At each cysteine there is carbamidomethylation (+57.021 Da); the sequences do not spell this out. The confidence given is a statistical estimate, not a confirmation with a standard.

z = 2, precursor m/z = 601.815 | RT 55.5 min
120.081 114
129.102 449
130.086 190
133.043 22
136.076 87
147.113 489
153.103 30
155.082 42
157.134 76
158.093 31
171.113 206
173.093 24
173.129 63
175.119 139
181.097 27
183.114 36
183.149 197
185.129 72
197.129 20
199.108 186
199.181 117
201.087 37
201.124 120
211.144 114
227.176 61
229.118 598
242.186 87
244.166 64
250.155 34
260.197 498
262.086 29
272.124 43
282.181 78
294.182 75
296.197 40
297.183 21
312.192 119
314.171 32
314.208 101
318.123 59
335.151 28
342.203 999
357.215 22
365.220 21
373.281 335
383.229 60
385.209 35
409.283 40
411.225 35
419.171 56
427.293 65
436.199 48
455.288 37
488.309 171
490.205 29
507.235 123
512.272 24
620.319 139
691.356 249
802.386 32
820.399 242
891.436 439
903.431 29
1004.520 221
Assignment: TPLAEALATCR (very high)
PTMs: only the fixed ones
Elemental formula: C50H87N15O17S
Monoisotopic mass: 1201.6125 Da
Backbone bonds with an ion: 9 of 10
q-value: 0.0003
Protein match: Ankyrin repeat protein (TDE_0502, Q73QE1)
Protein positions: 140-150
Species: Treponema denticola
Neutral mass: 1201.615 Da
Order not shown by the fragments: T1-P2
Labelled peaks:
133.043	C(cam) immonium
158.093	y1-17
171.113	a2
175.119	y1
181.097	b2-18
199.108	b2
272.124	AEA internal
282.181	PLA internal
294.182	b3-18
312.192	b3
314.171	LAE internal
318.123	y2-17
335.151	y2
357.215	ALAT internal
365.220	b4-18
383.229	b4
385.209	LAEA internal
411.225	PLAE internal
419.171	y3-17
436.199	y3
490.205	y4-17
507.235	y4
512.272	b5
620.319	y5
691.356	y6
802.386	y7-18
820.399	y7
891.436	y8
1004.520	y9

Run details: Organism of origin: Treponema denticola ATCC 35405. The proteins were cleaved with trypsin. Run on Q Exactive, fragmented with HCD.